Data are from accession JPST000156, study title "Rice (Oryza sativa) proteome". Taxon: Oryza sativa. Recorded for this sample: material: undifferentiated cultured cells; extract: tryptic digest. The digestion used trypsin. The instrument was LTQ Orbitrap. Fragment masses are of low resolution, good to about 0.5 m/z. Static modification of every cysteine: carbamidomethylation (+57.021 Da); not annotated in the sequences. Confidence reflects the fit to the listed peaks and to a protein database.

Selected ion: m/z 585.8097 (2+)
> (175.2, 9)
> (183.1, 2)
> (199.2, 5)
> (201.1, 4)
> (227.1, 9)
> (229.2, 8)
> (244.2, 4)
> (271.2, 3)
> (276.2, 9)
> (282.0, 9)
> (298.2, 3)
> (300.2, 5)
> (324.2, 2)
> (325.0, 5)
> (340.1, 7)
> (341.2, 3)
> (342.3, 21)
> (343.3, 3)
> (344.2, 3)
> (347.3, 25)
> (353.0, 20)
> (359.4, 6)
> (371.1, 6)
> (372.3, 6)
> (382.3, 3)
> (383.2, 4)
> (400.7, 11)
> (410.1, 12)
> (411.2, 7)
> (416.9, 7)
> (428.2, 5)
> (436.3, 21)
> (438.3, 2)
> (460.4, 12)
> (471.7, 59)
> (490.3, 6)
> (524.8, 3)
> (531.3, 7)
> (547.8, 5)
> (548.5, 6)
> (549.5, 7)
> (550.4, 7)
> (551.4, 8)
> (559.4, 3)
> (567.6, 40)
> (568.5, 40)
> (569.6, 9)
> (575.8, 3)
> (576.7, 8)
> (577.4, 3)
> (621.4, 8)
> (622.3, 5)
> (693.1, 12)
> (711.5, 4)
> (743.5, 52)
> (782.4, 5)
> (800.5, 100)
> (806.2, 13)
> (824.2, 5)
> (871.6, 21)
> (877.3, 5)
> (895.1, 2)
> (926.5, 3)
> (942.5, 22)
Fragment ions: 175.2 (y1 +R); 276.2 (y2 +T); 347.3 (y3 +A); 460.4 (y4 +L); 531.3 (y5 +A); 743.5 (y7 +PD); 800.5 (y8 +G); 400.7 (y8^2); 871.6 (y9 +A); 436.3 (y9^2); 942.5 (y10 +A); 471.7 (y10^2); 229.2 (b2 +EV); 300.2 (b3 +A); 711.5 (b8); 201.1 (a2)
Peptide call: EVAAGPDALATR
ID confidence: 99%
Modifications: none | Monoisotopic mass: 1169.6041 Da | Mass error: +0.7 ppm | Backbone bonds with an ion: 9 of 11 | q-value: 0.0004 | Protein match: 60S ribosomal protein L27 (Os10g0564300, A3C7D8) | Protein positions: 93-104 | Residues whose order the peaks leave open: E1-V2, P6-D7